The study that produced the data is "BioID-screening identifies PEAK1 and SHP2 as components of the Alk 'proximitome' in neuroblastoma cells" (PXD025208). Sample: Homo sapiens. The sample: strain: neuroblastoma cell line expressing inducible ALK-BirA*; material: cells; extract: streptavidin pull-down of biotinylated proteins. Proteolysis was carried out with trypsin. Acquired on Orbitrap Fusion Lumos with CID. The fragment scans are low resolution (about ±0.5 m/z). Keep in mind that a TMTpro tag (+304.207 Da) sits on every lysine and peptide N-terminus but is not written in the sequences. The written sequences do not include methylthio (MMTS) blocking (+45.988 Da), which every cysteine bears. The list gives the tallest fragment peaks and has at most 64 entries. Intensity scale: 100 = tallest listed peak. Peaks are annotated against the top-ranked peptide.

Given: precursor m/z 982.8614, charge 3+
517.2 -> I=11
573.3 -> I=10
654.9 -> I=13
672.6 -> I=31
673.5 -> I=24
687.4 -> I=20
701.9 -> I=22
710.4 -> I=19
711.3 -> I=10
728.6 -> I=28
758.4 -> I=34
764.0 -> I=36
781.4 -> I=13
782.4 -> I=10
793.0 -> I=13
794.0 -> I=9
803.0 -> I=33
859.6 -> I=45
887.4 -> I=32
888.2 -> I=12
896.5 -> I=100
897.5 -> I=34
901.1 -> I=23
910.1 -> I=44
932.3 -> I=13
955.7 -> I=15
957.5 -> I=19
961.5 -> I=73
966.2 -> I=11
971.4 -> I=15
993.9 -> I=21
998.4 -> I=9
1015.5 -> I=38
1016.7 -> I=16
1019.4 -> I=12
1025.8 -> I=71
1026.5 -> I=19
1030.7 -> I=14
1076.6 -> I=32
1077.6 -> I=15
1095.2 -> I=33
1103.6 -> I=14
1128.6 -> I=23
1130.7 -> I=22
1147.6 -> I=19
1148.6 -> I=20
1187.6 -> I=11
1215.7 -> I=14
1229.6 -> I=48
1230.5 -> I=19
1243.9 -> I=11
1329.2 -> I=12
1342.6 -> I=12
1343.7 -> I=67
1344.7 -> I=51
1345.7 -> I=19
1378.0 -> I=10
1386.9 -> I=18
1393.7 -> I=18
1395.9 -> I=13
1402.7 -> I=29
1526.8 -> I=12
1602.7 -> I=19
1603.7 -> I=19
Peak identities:
517.2 y4
687.4 y6
701.9 b10(2+)
758.4 y7
803.0 b11(2+)
859.6 b12(2+)
887.4 y8
888.2 y8 isotope
901.1 b13-H2O(2+)
910.1 b13(2+)
957.5 b14-H2O(2+)
998.4 y9-NH3
1015.5 y9
1030.7 b15(2+)
1095.2 b16(2+)
1103.6 b7
1128.6 y10
1130.7 b17(2+)
1215.7 b19(2+)
1229.6 y11
1230.5 y11 isotope
1243.9 y22(2+)
1329.2 b21(2+)
1342.6 y12
1386.9 b22(2+)
1402.7 b10
1526.8 y13-H2O
Ranked matches:
- RVEESVVNQGW(ox)ITLQEAGINLDR | fairly confident
Modifications: oxidation on W11; Elemental formula: C121[13C]7H209N35[15N]2O42; Calculated mass: 2945.5531 Da; Explained intensity: 40%; Bond coverage: 13 of 22; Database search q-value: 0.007; From protein: Bifunctional ligase/repressor BirA (birA, P06709); Location: 213-235; Stretches of unproven order: V2-V7, N8-G10, G18-I19, N20-L21